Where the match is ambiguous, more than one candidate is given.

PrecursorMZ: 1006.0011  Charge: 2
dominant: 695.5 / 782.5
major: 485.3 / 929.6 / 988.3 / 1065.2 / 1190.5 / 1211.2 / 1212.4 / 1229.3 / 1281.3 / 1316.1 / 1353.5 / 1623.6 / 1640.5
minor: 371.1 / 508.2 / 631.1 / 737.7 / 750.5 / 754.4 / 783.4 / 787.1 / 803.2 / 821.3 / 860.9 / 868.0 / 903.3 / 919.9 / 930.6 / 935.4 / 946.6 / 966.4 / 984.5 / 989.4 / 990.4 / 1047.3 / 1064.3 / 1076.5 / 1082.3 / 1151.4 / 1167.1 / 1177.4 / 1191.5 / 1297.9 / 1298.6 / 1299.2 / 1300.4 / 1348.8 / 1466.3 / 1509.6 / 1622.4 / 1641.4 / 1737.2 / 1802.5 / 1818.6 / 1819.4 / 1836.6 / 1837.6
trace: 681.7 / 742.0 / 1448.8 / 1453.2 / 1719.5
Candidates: unknown

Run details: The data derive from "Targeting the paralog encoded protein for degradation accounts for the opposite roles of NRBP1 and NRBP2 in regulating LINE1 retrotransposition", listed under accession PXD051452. Sample source (organism): Homo sapiens. Experimental condition: strain: MCF-7; material: cells; extract: immunoprecipitate, in-gel trypsin digest. Peptides were generated by digestion with trypsin. Fragment tolerance: 0.5 m/z.